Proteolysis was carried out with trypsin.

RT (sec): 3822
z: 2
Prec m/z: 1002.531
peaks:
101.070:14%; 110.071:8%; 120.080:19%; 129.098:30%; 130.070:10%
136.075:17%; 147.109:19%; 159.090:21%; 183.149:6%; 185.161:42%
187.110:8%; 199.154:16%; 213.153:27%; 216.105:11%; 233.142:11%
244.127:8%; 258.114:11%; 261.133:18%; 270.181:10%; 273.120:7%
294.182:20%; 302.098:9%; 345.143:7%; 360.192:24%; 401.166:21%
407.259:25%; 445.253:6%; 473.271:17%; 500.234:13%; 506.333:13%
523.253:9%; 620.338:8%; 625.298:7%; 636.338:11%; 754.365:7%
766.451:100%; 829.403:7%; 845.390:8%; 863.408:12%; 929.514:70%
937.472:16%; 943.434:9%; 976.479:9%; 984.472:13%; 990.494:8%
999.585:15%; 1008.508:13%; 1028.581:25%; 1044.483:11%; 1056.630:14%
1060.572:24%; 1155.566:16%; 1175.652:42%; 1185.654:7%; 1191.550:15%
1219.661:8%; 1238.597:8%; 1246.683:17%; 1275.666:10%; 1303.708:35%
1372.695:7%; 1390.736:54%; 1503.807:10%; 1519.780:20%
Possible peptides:
1. IVGSQESGAFVYPYVIFK (99%)
Calculated mass: 2003.0404 Da
Share of listed intensity explained: 56%
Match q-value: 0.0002
Cleavage: one end was not made by the enzyme
Residues whose order the peaks leave open: I1-G3, S4-Q5, P13-Y14, F17-K18
Matched peaks: Imm-Q 101.070; Imm-F 120.080; Imm-Y 136.075; a2 185.161; int(VGS) 244.127; b3 270.181; int(GSQ) 273.120; y2 294.182; int(SQE) 345.143; int(VYP) 360.192; y3 407.259; y4 506.333; int(VYPY) 523.253; y6 766.451; b9 829.403; y7 929.514; y17-NH3(2+) 937.472; b10 976.479; y8 1028.581; y9 1175.652; b12 1238.597; y10 1246.683; y11 1303.708; y12 1390.736; y13 1519.780